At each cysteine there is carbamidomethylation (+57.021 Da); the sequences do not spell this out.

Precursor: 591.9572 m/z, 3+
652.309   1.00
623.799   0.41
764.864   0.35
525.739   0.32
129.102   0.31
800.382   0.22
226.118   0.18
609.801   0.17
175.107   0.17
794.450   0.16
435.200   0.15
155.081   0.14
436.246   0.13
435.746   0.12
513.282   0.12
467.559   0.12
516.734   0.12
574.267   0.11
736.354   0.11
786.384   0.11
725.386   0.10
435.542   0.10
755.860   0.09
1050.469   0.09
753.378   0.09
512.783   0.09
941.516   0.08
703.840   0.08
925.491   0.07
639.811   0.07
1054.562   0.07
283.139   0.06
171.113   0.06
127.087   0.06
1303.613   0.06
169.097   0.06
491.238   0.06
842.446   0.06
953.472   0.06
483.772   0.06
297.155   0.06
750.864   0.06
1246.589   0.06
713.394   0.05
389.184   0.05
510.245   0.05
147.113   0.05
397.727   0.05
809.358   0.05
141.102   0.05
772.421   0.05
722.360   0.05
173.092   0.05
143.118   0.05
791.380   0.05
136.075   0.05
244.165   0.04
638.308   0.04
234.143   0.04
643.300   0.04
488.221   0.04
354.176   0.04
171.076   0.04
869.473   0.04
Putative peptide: HGNRGETGPSGPVGPAGAVG [highly likely]
Modifications: none | Theoretical neutral mass: 1772.8554 Da | Error: -3.2 ppm | Intensity explained: 56% | Backbone bonds with an ion: 8 of 19 | Source protein: Collagen alpha-2(I) chain (COL1A2, P08123) | Location: 975-994 | Cleavage: one end was not made by the enzyme | Order not shown by the fragments: H1-G8, P9-G11, P15-A16, V19-G20
Assigned peaks:
| m/z | ion |
|---|---|
| 652.309 | b(14)++ |
| 623.799 | b(13)++ |
| 764.864 | b(17)++ |
| 525.739 | b(11)++ |
| 800.382 | b(18)++ |
| 226.118 | GPA internal |
| 175.107 | y(2) |
| 155.081 | GP internal |
| 516.734 | b(11)-H2O++ |
| 574.267 | b(12)++ |
| 736.354 | b(16)++ |
| 755.860 | b(17)-H2O++ |
| 1050.469 | b(11) |
| 283.139 | GPAG internal |
| 171.113 | AV internal |
| 127.087 | GP-CO internal |
| 1303.613 | b(14) |
| 169.097 | PA internal |
| 297.155 | PAGA internal |
| 1246.589 | b(13) |
| 809.358 | b(8) |
| 141.102 | PA-CO internal |
| 143.118 | AV-CO internal |
| 791.380 | b(18)-H2O++ |
| 643.300 | b(14)-H2O++ |
| 488.221 | b(10)-H2O++ |

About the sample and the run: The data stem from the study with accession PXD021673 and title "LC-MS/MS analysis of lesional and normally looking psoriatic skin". Sample source (organism): Homo sapiens. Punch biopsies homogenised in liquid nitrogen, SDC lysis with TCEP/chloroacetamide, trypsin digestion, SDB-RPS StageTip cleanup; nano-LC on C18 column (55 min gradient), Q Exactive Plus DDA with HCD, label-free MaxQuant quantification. Conditions of this sample: material: healthy skin; clinical group: healthy volunteer. Enzyme: trypsin. Fragmentation type: HCD.